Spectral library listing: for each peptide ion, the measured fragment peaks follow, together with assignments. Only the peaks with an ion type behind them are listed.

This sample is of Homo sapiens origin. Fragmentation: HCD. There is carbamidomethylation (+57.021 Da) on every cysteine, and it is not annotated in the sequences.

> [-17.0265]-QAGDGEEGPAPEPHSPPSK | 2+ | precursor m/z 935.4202
147.114 53 y1
187.071 77 GE internal
230.077 90 GDG internal
355.127 281 b4
412.149 279 b5
428.252 999 y4
515.284 245 y5
523.183 133 b6-18
541.190 316 b6
600.811 76 y12^2+
709.243 71 b8-18
727.262 89 b8
749.393 565 y7
758.354 245 y15^2+
926.410 124 prec-18^2+
926.917 233 prec-17^2+
975.493 552 y9
1143.593 364 y11
1200.603 420 y12
1329.641 119 y13
1330.650 124 y13 iso1
Conf.: secure

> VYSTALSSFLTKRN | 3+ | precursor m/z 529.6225
115.051 32 y1-18
120.081 526 imm(F)
136.076 939 imm(Y)
157.134 69 AL-28 internal
161.092 60 ST-28 internal
171.077 127 ST-18 internal
173.092 51 TA internal
173.129 30 LS-28 internal
185.128 59 AL internal
189.087 76 ST internal
201.124 48 LS internal
207.113 69 SF-28 internal
223.108 27 YS-28 internal
233.166 42 FL-28 internal
235.106 38 SF internal
235.144 999 a2
242.114 337 STA-18 internal
251.103 55 YS internal
254.151 14 ALS-18 internal
259.656 26 y4^2+
260.124 238 STA internal
261.158 20 FL internal
263.139 268 b2
272.160 33 ALS internal
304.130 33 SSF-18 internal
316.198 58 y5^2+
322.140 13 SSF internal
332.162 22 b3-18
350.172 37 b3
373.208 89 STAL internal
389.732 54 y6^2+
417.258 133 y3
423.188 42 YSTA internal
433.251 24 y7^2+
435.221 13 LSSF internal
467.759 13 y8-18^2+
476.763 34 y8^2+
501.278 34 y4-17
504.247 29 b5-18
518.306 723 y4
522.253 47 b5
533.307 26 y9^2+
533.807 33 y9^2+ iso1
559.822 14 y10-18^2+
568.830 46 y10^2+
610.339 36 y11-18^2+
617.330 27 b6-18
631.389 613 y5
635.339 36 b6
653.856 54 y12-18^2+
662.865 68 y12^2+
744.395 41 y13^2+
778.458 313 y6
791.395 26 b8-18
847.482 26 y7-18
865.489 396 y7
934.508 66 y8-18
935.495 38 y8-17
952.521 772 y8
1048.589 14 y9-17
1065.606 183 y9
1136.653 79 y10
Conf.: secure